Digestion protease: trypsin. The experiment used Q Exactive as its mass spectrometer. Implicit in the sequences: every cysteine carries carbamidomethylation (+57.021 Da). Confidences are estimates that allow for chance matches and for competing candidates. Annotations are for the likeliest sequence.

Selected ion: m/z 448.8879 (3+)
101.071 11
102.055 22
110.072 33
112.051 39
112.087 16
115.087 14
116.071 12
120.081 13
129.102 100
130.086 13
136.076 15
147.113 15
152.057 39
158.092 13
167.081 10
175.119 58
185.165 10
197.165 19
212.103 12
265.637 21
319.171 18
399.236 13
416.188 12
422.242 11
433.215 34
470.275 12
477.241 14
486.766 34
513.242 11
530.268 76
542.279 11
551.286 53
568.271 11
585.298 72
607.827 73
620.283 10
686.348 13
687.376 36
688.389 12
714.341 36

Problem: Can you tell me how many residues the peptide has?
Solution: The peptide is 12 residues long.

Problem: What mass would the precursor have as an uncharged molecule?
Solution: 1343.642 Da = 3 × (m/z − 1.00728).

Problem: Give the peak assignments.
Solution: 175.119 -> y_1 +R, 319.171 -> y_3 +SG, 433.215 -> y_4 +N, 530.268 -> y_5 +P, 265.637 -> y_5(2+), 399.236 -> b_3 +RIE, 470.275 -> b_4 +A, 585.298 -> b_5 +D, 714.341 -> b_6 +E, 158.092 -> y_1-NH3, 416.188 -> y_4-NH3, 513.242 -> y_5-NH3, 568.271 -> b_5-NH3, 686.348 -> a_6, 102.055 -> Imm-E, 112.087 -> Imm-R-NH3

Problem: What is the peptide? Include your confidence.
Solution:
- RIEADETPNSGR (99%)

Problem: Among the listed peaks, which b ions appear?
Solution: b3, b4, b5 and b6.